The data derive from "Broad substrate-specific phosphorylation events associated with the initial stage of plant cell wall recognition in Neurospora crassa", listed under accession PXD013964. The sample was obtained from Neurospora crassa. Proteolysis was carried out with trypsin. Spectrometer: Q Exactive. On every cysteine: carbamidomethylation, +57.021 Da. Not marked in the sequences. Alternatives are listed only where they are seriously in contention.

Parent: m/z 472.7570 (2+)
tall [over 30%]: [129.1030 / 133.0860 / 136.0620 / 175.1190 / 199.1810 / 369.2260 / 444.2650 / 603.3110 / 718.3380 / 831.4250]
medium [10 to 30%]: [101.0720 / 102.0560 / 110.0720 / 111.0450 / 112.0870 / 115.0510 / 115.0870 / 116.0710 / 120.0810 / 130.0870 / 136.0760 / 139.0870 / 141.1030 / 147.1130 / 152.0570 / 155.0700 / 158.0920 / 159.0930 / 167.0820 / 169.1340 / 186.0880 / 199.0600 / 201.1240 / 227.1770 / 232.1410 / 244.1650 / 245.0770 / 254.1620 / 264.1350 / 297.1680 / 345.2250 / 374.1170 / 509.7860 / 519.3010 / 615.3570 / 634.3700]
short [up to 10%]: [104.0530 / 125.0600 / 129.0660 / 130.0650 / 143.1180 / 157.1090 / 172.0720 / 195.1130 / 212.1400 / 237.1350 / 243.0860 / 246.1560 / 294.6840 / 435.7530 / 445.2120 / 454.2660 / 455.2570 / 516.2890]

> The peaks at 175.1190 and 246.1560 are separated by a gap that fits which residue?
The observed gap, 71.0370, agrees with the residue mass of alanine (A), 71.0371.

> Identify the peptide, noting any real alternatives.
ILDEEVAR, near certain

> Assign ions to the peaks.
102.0560 E immonium | 112.0870 R-NH3 immonium | 157.1090 y1-H2O | 158.0920 y1-NH3 | 175.1190 y1 | 199.1810 a2 | 227.1770 b2 | 246.1560 y2 | 345.2250 y3 | 374.1170 internal DEE | 603.3110 y5 | 718.3380 y6 | 831.4250 y7

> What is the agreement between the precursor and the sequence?
That is an error of +2.1 ppm, since the calculated m/z is 472.7560.

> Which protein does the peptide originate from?
Adenosylhomocysteinase (cys-18, V5INR2), residues 406 to 413.